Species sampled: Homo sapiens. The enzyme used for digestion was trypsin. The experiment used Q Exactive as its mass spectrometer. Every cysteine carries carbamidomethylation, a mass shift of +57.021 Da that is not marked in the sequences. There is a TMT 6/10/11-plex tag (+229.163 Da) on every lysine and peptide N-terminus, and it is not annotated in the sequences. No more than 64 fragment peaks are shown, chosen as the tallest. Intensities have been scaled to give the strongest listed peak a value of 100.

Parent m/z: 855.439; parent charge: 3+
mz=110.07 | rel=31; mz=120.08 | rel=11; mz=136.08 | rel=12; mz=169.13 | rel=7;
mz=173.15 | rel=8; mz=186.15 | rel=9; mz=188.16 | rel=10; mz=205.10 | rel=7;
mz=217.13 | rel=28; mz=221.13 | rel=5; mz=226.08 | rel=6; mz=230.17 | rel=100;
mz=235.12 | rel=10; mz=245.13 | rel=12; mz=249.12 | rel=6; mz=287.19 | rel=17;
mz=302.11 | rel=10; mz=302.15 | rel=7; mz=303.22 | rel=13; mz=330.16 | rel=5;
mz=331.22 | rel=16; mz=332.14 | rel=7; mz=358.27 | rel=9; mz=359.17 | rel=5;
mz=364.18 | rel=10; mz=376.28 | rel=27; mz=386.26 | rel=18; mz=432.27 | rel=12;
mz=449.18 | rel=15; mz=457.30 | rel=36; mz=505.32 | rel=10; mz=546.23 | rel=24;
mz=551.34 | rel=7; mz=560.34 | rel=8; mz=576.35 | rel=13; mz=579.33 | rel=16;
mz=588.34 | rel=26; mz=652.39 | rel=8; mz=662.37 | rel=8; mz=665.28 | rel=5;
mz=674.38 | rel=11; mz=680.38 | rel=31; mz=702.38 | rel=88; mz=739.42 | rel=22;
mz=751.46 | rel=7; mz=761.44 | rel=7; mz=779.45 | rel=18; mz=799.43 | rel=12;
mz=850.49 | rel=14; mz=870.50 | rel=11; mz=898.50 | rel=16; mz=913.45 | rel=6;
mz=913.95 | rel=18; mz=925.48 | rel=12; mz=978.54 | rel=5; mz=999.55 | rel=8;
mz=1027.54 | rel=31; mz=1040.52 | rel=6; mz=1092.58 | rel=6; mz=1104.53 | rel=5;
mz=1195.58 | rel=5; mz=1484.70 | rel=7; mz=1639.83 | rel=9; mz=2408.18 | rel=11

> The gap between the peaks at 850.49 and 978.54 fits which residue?
The gap amounts to 128.05; the matching residue is glutamine (Q) at residue mass 128.06.

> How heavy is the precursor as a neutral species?
The expression (m/z − 1.00728) × 3 evaluates to 2563.295 Da.

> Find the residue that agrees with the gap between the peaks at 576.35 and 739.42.
A difference of 163.07 is observed; it matches tyrosine (Y), residue mass 163.06.

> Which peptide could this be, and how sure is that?
TTFTVAQNERFDADYAEK - 0.99

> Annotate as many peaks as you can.
230.17 intact tag, 680.38 b4, 376.28 y1, 739.42 y4, 779.45 b5, 579.33 b3, 331.22 b1, 850.49 b6, 303.22 a1, 576.35 y3, 925.48 y6, 432.27 b2, 136.08 imm Y, 120.08 imm F, 505.32 y2, 358.27 y1-H2O, 1639.83 b12, 662.37 b4-H2O, 652.39 a4, 761.44 b5-H2O, 551.34 a3, 751.46 a5, 913.45 b14++, 1092.58 b8, 1040.52 y7, 978.54 b7

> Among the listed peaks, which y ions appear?
y1, y2, y3, y4, y6 and y7.

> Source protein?
Sulfotransferase 1A1 (SULT1A1, P50225), residues 266 to 283; number of other genes with the same peptide: 1.

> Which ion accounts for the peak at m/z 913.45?
For m/z 913.45, the assignment is b14++: the first 14 residues (TTFTVAQNERFDAD), charge 2+.